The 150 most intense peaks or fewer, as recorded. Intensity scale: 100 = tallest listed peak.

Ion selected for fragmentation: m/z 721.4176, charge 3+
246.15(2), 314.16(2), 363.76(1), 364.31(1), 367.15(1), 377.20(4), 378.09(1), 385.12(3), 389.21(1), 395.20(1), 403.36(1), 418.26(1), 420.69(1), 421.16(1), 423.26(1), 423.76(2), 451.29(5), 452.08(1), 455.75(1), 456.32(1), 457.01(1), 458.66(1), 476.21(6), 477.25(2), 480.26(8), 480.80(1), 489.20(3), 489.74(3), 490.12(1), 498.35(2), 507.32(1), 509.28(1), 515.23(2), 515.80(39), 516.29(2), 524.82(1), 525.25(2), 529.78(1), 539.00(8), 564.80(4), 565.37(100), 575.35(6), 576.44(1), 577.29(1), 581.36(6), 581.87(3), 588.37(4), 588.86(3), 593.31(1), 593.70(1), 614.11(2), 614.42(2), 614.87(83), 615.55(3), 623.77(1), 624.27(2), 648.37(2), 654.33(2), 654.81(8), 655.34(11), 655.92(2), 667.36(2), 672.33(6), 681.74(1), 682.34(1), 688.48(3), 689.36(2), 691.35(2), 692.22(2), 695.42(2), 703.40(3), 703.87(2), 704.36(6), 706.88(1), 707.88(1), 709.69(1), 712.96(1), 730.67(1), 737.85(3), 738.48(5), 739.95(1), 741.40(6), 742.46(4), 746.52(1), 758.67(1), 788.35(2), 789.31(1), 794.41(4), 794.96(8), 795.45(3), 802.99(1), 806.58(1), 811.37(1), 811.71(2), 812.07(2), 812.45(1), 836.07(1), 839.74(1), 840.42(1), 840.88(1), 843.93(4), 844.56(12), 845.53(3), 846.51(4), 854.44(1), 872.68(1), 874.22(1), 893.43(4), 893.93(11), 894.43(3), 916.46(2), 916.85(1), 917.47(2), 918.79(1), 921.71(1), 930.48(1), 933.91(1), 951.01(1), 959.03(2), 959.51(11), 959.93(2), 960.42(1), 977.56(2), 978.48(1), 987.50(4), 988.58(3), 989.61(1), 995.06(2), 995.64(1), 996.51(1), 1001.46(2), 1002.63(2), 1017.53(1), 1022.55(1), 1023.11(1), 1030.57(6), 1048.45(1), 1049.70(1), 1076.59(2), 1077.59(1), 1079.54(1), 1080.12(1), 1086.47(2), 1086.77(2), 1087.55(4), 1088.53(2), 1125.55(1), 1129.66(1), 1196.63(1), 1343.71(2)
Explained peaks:
mz,ion
377.20,y3
378.09,y3 isotope
476.21,y4
477.25,y4 isotope
575.35,y5
576.44,y5 isotope
588.37,b8(2+)
614.87,b9-18(2+)
688.48,y6
794.41,b12(2+)
893.93,b14(2+)
916.46,y8
959.51,b6-18 or b15(2+)
987.50,y9
988.58,y9 isotope
Putative peptide: [TMTpro]-LWTTNGVVADLLVVMAR
Reliability: very likely
Calculated mass: 2161.2254 Da | Error: +2.6 ppm | Matched intensity: 26% | Backbone bonds with an ion: 6 of 16 | Observed mass: 2161.231 Da | Stretches of unproven order: L1-V8, D10-L11, M15-R17

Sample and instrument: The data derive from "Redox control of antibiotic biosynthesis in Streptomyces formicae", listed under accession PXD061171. Sample: Streptomyces formicae. Recorded for this sample: material: whole-cell biomass; medium: SFM agar; time: 5 days growth. The peptides come from proteins digested with trypsin. Fragmentation: CID; instrument: Orbitrap Eclipse. Fragment masses are of low resolution, good to about 0.5 m/z.